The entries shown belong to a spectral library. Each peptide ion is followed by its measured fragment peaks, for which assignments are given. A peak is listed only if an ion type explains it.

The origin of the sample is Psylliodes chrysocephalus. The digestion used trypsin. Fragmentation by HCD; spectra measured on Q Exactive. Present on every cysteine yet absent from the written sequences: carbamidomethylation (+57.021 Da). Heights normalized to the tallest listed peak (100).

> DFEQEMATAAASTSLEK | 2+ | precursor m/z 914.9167
129.1024 28 y1-H2O
130.0866 19 y1-NH3
147.1128 34 y1
235.1078 71 a2
240.0981 34 internal EQ-H2O
258.1079 58 internal EQ
258.1440 23 y2-H2O
263.1027 53 b2
276.1555 27 y2
389.2394 30 y3
392.1452 38 b3
476.2723 22 y4
520.2033 21 b4
577.3248 19 y5
649.2448 49 b5
664.3522 42 y6
735.3912 45 y7
806.4279 63 y8
877.4655 61 y9
978.5102 98 y10
1049.5471 100 y11
1180.5879 75 y12
1309.6304 44 y13
How sure: 0.99

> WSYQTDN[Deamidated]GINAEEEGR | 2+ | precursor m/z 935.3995
136.0758 41 immonium Y
159.0917 45 immonium W
232.1403 25 y2
246.1229 10 a2
256.1080 22 b2-H2O
274.1183 33 b2
292.1287 31 internal YQ
361.1826 18 y3
419.1706 31 b3-H2O
437.1842 9 b3
490.2261 27 y4
565.2407 13 b4
619.2660 23 y5
690.3067 25 y6
708.3035 13 y13-H2O++
781.3167 10 b6
789.8334 8 y14-H2O++
790.3395 10 y14-H2O++ isotope
798.8430 10 y14++
804.3481 66 y7
917.4306 12 y8
974.4532 54 y9
1089.4828 35 y10
1204.5060 49 y11
1305.5557 100 y12
1416.5880 21 y13-NH3
1433.6101 28 y13
1596.6665 15 y14
1683.6998 14 y15
How sure: 0.99

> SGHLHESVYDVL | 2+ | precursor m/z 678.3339
132.1016 6 y1
136.0759 18 immonium Y
187.1078 10 internal SV
215.1028 7 internal DV
231.1700 13 y2
279.0980 8 internal YD
365.6673 5 b7-H2O++
374.6727 10 b7++
415.1999 10 b8-H2O++
424.2062 12 b8++
532.2603 5 b5
554.2463 7 b10-H2O++
563.2516 100 b10++
612.7834 5 b11++
661.3050 10 b6
748.3373 7 b7
829.3946 11 b8-H2O
847.4065 13 b8
1010.4753 6 b9
1125.4939 32 b10
How sure: 0.99